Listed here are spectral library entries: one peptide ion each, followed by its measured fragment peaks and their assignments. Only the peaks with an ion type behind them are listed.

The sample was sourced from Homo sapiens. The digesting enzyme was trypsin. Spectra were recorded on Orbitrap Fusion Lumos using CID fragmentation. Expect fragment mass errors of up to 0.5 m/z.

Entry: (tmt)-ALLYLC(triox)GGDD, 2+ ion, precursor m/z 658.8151
m/z 527.34; rel_int 999; id b3
m/z 803.54; rel_int 701; id b5
m/z 690.50; rel_int 598; id b4
m/z 790.32; rel_int 482; id y7
m/z 649.89; rel_int 445; id parent-18^2
m/z 627.17; rel_int 287; id y6
m/z 414.28; rel_int 271; id b2
m/z 1183.55; rel_int 239; id b9
m/z 903.29; rel_int 217; id y8
m/z 514.02; rel_int 203; id y5
m/z 772.25; rel_int 159; id y7-18
m/z 954.46; rel_int 112; id b6
m/z 249.09; rel_int 102; id y2
Conf.: 0.90

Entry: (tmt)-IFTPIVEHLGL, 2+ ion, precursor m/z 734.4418
m/z 583.91; rel_int 999; id b8^2
m/z 640.41; rel_int 773; id b9^2
m/z 668.90; rel_int 473; id b10^2
m/z 1029.67; rel_int 457; id b7
m/z 725.52; rel_int 231; id parent-18^2
m/z 900.55; rel_int 170; id b6
m/z 801.53; rel_int 82; id b5
m/z 439.28; rel_int 57; id y4
m/z 591.43; rel_int 55; id b3
m/z 667.54; rel_int 45; id y6
m/z 568.29; rel_int 37; id y5
m/z 550.33; rel_int 35; id y5-18
Conf.: 0.99